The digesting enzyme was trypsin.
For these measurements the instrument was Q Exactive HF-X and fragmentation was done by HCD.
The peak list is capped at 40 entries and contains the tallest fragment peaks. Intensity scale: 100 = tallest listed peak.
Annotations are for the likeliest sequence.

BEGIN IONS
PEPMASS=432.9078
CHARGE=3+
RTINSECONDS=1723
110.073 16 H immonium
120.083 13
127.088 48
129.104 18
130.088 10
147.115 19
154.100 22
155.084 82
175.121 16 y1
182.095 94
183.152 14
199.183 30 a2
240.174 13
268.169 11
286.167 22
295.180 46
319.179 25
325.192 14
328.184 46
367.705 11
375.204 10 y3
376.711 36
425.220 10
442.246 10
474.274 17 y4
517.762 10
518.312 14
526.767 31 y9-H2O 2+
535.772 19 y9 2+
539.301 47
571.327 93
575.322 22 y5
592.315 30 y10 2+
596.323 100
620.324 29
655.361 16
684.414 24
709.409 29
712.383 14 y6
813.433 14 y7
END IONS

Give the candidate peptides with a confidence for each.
{"ILEQTHTVAER": "99%"}